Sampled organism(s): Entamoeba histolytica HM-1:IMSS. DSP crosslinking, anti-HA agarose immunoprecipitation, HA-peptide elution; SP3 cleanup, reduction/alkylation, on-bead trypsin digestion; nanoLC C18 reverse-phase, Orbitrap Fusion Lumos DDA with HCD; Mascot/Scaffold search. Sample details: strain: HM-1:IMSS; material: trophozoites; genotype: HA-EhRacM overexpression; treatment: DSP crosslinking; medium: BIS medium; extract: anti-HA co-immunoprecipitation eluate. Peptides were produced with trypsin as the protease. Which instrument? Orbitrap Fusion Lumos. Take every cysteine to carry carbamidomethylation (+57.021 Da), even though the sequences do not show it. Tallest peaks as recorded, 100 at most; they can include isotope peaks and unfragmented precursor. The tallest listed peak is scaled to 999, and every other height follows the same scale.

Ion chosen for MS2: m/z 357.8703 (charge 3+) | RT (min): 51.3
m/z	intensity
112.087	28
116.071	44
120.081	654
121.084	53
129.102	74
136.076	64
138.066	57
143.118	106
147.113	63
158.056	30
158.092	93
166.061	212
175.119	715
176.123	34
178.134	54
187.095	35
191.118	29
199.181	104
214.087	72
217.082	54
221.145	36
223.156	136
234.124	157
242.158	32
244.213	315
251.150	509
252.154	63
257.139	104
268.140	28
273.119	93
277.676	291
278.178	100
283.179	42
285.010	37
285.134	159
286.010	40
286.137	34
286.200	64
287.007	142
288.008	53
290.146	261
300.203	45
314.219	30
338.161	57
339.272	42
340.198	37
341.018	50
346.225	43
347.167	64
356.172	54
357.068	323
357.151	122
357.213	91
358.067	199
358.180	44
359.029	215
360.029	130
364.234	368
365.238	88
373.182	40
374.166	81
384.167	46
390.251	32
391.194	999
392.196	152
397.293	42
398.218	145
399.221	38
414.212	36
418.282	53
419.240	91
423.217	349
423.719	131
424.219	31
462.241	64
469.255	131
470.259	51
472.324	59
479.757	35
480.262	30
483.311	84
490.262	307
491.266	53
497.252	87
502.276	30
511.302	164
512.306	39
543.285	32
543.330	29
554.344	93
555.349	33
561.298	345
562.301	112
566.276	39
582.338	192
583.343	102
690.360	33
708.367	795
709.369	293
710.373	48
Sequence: LLHFAVTDR (confidence 99%)
Explained intensity: 68%
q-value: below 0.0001
Taxon: Entamoeba histolytica
Precursor neutral mass: 1070.589 Da
Annotation:
y1: 175.119
y2: 290.146
y3: 391.194
y4: 490.262
y5: 561.298
y6: 708.367
y7++: 423.217
y8++: 479.757
b3: 364.234
b4: 511.302
b5: 582.338
y1-NH3: 158.092
y2-NH3: 273.119
y3-H2O: 373.182
y3-NH3: 374.166
y3-H2O++: 187.095
y5-H2O: 543.285
y6-H2O: 690.360
y7-H2O++: 414.212
b3-H2O: 346.225
a2: 199.181
a4: 483.311
a5: 554.344
int. TD: 217.082
int. LH-CO: 223.156
int. LH: 251.150
int. HF-CO: 257.139
int. HF: 285.134
int. HFA: 356.172
int. LHF: 398.218
int. LHFA: 469.255
immonium R-NH3: 112.087
immonium F: 120.081
immonium F 13C: 121.084
y1 13C: 176.123
int. LH 13C: 252.154
int. HF 13C: 286.137
b3 13C: 365.238
y3 13C: 392.196
int. LHF 13C: 399.221
y7++ 13C: 423.719
y7++ 13C2: 424.219
int. LHFA 13C: 470.259
y8++ 13C: 480.262
y4 13C: 491.266
b4 13C: 512.306
a5 13C: 555.349
y5 13C: 562.301
b5 13C: 583.343
y6 13C: 709.369
y6 13C2: 710.373